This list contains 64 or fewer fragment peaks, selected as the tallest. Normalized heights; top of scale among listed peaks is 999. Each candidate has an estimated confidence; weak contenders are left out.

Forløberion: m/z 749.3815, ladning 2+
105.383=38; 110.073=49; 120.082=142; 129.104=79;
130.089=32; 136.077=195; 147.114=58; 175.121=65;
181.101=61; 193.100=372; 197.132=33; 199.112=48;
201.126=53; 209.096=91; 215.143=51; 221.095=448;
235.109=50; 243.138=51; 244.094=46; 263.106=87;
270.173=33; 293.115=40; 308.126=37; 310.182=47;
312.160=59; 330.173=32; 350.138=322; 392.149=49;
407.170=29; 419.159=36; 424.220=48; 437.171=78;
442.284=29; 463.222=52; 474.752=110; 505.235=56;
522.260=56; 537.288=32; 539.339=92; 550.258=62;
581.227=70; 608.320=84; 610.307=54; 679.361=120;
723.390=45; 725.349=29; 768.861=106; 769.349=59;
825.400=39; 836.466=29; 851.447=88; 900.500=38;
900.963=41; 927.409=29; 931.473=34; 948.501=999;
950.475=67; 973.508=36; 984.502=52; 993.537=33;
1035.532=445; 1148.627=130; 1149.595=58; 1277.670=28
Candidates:
1) GYELSPTAAANFTR (near certain)
Modifications: none | Chemical formula: C66H100N18O22 | Mass error: +15.0 ppm | Matched intensity: 69% | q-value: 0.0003 | From protein: Proteasome subunit beta type-2 (PSMB2, P49721) | Residues: 72-85 | Taxon: Homo sapiens | Neutral mass: 1496.748 Da | Peptide ends: one end was not made by the enzyme
Fragment matches: 120.082 = imm. F, 136.077 = imm. Y, 175.121 = y_1, 181.101 = int. PT-H2O, 193.100 = a_2, 199.112 = int. PT, 201.126 = int. LS, 215.143 = int. EL-CO, 221.095 = b_2, 243.138 = int. EL, 293.115 = int. YE, 312.160 = int. ELS-H2O, 330.173 = int. ELS, 350.138 = b_3, 463.222 = b_4, 474.752 = y_9 2+, 522.260 = a_5, 537.288 = y_4, 550.258 = b_5, 608.320 = y_5, 679.361 = y_6, 851.447 = y_8, 931.473 = y_9-NH3, 948.501 = y_9, 1035.532 = y_10, 1148.627 = y_11, 1277.670 = y_12

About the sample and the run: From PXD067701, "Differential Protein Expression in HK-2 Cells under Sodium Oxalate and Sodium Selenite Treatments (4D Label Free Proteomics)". Organism(s): Homo sapiens. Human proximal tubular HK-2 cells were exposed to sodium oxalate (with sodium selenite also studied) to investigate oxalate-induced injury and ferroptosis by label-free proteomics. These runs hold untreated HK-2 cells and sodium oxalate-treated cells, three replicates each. Conditions of this sample: strain: HK-2; material: cells. Cleaved with trypsin. Data were collected with HCD fragmentation on Q Exactive.